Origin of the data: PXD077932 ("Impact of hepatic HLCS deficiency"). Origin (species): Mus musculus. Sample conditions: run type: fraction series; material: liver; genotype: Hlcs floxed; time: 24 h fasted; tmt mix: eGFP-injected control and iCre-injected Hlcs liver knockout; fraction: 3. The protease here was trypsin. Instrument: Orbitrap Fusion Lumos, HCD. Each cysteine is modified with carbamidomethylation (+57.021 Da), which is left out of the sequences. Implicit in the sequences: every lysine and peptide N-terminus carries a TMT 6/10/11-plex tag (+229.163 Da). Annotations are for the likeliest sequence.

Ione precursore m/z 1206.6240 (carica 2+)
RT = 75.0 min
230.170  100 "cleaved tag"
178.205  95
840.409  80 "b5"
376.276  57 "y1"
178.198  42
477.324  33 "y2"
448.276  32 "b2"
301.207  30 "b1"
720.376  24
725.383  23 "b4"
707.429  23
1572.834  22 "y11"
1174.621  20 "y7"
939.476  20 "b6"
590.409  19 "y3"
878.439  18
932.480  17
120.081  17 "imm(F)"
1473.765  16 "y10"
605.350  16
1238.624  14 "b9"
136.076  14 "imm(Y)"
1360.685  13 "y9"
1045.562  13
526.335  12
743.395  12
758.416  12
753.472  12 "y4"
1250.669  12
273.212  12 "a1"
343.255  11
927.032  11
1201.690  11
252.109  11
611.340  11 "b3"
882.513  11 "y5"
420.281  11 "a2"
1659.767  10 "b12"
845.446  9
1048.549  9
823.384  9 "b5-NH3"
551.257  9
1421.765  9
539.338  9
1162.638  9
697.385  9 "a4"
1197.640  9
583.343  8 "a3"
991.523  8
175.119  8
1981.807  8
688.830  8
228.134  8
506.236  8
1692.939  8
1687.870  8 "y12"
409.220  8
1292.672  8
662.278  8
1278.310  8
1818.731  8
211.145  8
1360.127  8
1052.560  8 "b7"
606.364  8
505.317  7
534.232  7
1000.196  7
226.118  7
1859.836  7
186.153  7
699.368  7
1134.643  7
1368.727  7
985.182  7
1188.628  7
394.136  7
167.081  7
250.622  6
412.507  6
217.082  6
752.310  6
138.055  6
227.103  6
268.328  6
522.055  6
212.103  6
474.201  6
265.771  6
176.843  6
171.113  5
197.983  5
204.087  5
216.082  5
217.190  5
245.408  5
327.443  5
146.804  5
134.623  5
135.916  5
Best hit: AFYNN[+0.9840]VLGEYEEYITK - very high, 99%
Mods: deamidation on N5
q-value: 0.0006
Measured neutral mass: 2411.233 Da
Residues whose order the peaks leave open: G8-E9, Y10-E11